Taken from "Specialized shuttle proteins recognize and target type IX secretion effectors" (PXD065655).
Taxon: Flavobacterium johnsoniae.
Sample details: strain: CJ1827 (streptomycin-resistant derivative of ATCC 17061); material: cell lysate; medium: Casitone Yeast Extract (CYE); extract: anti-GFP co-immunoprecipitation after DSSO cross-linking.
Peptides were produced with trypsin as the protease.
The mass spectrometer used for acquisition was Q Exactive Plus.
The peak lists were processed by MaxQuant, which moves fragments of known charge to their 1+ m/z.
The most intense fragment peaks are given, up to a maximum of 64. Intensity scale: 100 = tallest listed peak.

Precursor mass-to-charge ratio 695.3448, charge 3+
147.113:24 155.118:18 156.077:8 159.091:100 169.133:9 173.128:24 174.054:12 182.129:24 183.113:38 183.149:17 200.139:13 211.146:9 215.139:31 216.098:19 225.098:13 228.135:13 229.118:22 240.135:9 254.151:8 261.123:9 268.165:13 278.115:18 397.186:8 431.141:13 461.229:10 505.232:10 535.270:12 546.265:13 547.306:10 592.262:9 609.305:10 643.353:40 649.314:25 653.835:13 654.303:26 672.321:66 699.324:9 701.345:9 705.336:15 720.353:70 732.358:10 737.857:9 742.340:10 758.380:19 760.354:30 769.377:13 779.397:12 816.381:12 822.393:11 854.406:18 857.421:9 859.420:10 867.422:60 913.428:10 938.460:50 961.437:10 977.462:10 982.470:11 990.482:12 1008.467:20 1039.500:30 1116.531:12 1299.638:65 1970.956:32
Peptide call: IN(+0.98)ADEKLPYTAFANSDSVK - 55%; else none of these - 45%
Neutral mass: 2083.013 Da
Interpreted peaks:
147.113 24 y1
155.118 18 none
156.077 8 none
159.091 100 none
169.133 9 none
173.128 24 none
174.054 12 none
182.129 24 none
183.113 38 none
183.149 17 none
200.139 13 none
211.146 9 none
215.139 31 none
216.098 19 none
225.098 13 none
228.135 13 none
229.118 22 b2
240.135 9 none
254.151 8 none
261.123 9 none
268.165 13 none
278.115 18 none
397.186 8 none
431.141 13 int. N(+0.98)ADE
461.229 10 none
505.232 10 none
535.270 12 y5
546.265 13 none
547.306 10 none
592.262 9 none
609.305 10 b11^2+
643.353 40 none
649.314 25 y6
653.835 13 none
654.303 26 b6-18
672.321 66 b6
699.324 9 none
701.345 9 none
705.336 15 none
720.353 70 y7
732.358 10 none
737.857 9 none
742.340 10 none
758.380 19 none
760.354 30 none
769.377 13 none
779.397 12 none
816.381 12 none
822.393 11 none
854.406 18 none
857.421 9 none
859.420 10 none
867.422 60 y8
913.428 10 none
938.460 50 y9
961.437 10 none
977.462 10 y18-17^2+
982.470 11 none
990.482 12 none
1008.467 20 none
1039.500 30 y10
1116.531 12 none
1299.638 65 y12
1970.956 32 y18